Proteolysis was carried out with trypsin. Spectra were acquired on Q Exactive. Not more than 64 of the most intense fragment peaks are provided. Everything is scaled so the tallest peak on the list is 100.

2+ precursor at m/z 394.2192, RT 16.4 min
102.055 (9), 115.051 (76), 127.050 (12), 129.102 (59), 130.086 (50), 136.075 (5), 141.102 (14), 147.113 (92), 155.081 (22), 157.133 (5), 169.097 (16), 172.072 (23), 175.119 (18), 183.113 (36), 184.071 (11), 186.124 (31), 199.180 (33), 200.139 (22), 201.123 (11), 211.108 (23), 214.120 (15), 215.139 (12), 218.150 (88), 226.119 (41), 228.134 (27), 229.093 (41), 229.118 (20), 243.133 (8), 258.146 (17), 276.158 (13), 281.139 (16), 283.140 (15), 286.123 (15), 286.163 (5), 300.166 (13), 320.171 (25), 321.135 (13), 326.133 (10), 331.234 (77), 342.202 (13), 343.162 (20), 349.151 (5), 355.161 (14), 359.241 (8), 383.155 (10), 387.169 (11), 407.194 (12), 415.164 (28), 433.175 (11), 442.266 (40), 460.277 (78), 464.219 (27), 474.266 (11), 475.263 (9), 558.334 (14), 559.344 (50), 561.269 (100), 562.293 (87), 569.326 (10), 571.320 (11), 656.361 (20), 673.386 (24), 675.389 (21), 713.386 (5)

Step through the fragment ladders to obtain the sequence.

Precursor m/z 394.2192, charge 2+, neutral mass 786.424 Da.

With water plus a proton (19.018) as the starting point, the y ladder from the C-terminus reads:
y1 147.113: +128.095 = K
y2 218.150: +71.037 = A
y3 331.234: +113.084 = L/I
y4 460.277: +129.043 = E
y5 559.344: +99.067 = V
y6 673.386: +114.042 = N
Between the last y ion and the whole peptide (MH+): 114.05 = tentatively N, or G + G

b series, N-terminal residue first, counted from a proton (1.007):
b ion 115.051: +114.044 = tentatively N, or G + G
b ion 229.093: +114.042 = N

That gives {114.044}NVELAK; these steps do not settle the rest. Mass does not tell L from I, so L stands for either.

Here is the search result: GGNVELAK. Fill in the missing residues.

Gap 114.044 -> GG (114.043)
Whole peptide: calculated 786.424 Da, measured 786.424.

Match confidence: 0.99
Ion assignments:
- E immonium, 102.055
- b(2), 115.051
- y(1)-H2O, 129.102
- y(1)-NH3, 130.086
- y(1), 147.113
- y(2)-H2O, 200.139
- y(2)-NH3, 201.123
- y(2), 218.150
- b(3), 229.093
- y(3), 331.234
- internal VEL, 342.202
- internal NVE, 343.162
- y(4)-H2O, 442.266
- y(4), 460.277
- y(5), 559.344
- y(6)-NH3, 656.361
- y(6), 673.386
- y(7)-NH3, 713.386